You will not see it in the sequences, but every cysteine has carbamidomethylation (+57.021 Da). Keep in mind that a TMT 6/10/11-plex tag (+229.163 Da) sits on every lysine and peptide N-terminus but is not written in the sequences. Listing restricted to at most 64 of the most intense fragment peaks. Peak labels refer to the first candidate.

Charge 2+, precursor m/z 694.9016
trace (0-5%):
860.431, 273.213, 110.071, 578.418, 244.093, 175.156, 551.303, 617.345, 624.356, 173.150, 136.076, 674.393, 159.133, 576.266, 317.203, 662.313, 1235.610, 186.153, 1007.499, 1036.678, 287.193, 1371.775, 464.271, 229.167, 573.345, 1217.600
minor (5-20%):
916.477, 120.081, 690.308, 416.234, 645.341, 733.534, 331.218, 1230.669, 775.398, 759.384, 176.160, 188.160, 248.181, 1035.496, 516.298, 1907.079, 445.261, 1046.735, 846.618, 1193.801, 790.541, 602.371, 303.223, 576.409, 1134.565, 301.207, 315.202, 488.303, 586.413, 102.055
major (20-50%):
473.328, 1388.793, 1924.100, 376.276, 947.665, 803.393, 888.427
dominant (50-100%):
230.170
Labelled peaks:
m/z 230.17: cleaved tag
m/z 273.21: a1
m/z 301.21: b1
m/z 376.28: y1
m/z 416.23: b2
m/z 473.33: y2
m/z 576.27: b3
m/z 586.41: y3
m/z 662.31: a4
m/z 690.31: b4
m/z 775.40: a5
m/z 803.39: b5
m/z 916.48: b6
m/z 1388.79: prec
What it could be:
#1 ADCNLLPK	high
Modified residues: only the fixed ones | Bonds covered: 7 of 7 | Measured neutral mass: 1387.789 Da

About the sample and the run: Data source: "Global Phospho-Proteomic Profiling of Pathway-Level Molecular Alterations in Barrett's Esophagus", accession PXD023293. In terms of species, the sample is from Homo sapiens. The proteins underwent trypsin digestion. Instrument for these spectra: Q Exactive HF-X. The peak lists were processed by MaxQuant, which moves fragments of known charge to their 1+ m/z.